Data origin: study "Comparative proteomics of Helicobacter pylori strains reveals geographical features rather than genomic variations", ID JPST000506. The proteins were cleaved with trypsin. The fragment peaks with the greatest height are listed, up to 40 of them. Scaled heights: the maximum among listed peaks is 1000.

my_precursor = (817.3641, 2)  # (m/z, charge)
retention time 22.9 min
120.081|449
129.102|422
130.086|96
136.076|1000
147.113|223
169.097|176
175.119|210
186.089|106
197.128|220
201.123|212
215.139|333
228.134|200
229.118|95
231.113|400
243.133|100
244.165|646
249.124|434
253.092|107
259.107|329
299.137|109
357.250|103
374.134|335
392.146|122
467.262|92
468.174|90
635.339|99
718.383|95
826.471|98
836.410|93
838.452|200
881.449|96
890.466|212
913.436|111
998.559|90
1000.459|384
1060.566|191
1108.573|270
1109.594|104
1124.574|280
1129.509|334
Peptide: EFDLESYDYDLPK
Confidence: firm, 99%
PTMs: none
Chemical formula: C75H104N14O27
Mass error: -3.6 ppm
Share of listed intensity explained: 63%
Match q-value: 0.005
From protein: S-adenosylmethionine:tRNA ribosyltransferase-isomerase (queA, A0AAE7PIL4)
Residues: 3-15
Species: Helicobacter pylori
Stretches of unproven order: E1-D3, Y7-D8, Y9-D10
Assigned peaks: 147.113 = y1, 244.165 = y2, 357.250 = y3, 635.339 = y5, 913.436 = y7, 1000.459 = y8, 1129.509 = y9, 392.146 = b3, 129.102 = y1-H2O, 130.086 = y1-NH3, 259.107 = b2-H2O, 374.134 = b3-H2O, 249.124 = a2, 201.123 = int. DL-CO, 215.139 = int. LE-CO, 229.118 = int. DL, 243.133 = int. LE, 120.081 = immonium F, 136.076 = immonium Y